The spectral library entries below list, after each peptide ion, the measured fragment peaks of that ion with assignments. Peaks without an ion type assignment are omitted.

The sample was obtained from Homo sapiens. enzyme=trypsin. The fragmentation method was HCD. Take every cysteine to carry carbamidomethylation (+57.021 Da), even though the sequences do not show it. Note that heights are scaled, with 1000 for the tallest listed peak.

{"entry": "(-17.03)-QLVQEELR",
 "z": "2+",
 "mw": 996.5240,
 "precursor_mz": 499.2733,
 "peak_mz": [158.094,175.121,197.131,225.125,228.137,258.110,271.179,288.206,296.200,324.195,328.675,337.681,341.224,378.702,387.217,399.241,417.249,528.284,546.294,656.345,657.330,674.353,773.421],
 "y": [22,328,115,39,156,70,28,371,155,145,325,108,30,77,66,26,292,70,845,145,591,1000,96],
 "assignment": ["y1-NH3","y1","a2","b2","int. VQ","int. QE","y2-NH3","y2","a3","b3","y5-H2O^2","y5^2","int. LVQ","y6-NH3^2","y6^2","y3-H2O","y3","y4-H2O","y4","y5-H2O","y5-NH3","y5","y6"]}
How sure: almost certain

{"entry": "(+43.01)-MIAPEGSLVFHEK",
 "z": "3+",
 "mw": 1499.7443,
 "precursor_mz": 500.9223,
 "peak_mz": [129.102,147.059,147.113,258.145,260.143,276.155,284.124,288.138,330.179,359.175,384.203,386.722,413.214,560.283,562.791,571.796,572.297,607.315,607.815,642.292,659.351,711.314,729.325,772.437,916.491,1045.533],
 "y": [88,90,78,91,1000,113,99,292,104,336,82,92,289,663,93,403,440,227,264,138,601,185,235,213,202,114],
 "assignment": ["y1-H2O","a1","y1","y2-H2O","a2","y2","int. PEG","b2","y5^2","b3","int. VFH","y6^2","y3","y4","y10-H2O^2","y10^2","y10^2 iso1","y11^2","y11^2 iso1","b6","y5","b7-H2O","b7","y6","y8","y9"]}
How sure: almost certain